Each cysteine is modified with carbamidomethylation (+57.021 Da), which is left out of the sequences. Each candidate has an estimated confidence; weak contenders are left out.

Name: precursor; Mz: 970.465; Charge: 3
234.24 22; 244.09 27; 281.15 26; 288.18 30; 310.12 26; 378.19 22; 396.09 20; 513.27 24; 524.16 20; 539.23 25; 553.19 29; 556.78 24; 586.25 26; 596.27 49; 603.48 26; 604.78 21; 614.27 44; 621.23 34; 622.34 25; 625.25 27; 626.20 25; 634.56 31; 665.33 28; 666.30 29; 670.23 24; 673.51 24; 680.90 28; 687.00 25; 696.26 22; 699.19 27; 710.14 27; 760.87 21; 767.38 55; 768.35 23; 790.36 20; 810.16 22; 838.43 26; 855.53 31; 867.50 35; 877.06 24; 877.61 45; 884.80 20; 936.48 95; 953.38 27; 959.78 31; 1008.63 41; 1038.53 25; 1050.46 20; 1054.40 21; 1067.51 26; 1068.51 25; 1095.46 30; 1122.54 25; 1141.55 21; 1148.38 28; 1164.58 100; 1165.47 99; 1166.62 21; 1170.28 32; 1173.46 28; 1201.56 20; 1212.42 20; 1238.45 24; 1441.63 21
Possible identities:
#1 NEQEIDTHSSITLNYPNSVTDQLYK	high, 90%
Mods: none
Formula: C125H193N33O47
Calculated monoisotopic mass: 2908.3727 Da
Intensity explained: 34%
Bond coverage: 11 of 24
From protein: FeS assembly protein SufD (Tery_4357, Q10WM5)
Position in protein: 313-337
Taxon: Trichodesmium erythraeum
Annotation: y2 +YK 310.12 | y5 +DQL 666.30 | y6 +T 767.38 | y8 +SV 953.38 | y9 +N 1067.51 | y10 +P 1164.58 | y12 +NY 1441.63 | y15 2+ +ITL 884.80 | b2 +NE 244.09 | b5 +QEI 614.27 | b9 1054.40 | b10 +S 1141.55 | b20 2+ 1122.54 | y8-NH3 936.48 | y9-NH3 1050.46 | b5-H2O 596.27 | a5 586.25 | y6 M+1 768.35

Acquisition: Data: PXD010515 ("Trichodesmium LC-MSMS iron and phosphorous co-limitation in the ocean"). Source species: Trichodesmium erythraeum IMS101. Recorded for this sample: strain: IMS101. Protease: trypsin. The instrument was Orbitrap Fusion. Low-resolution MS/MS; allow 0.5 m/z on fragment masses.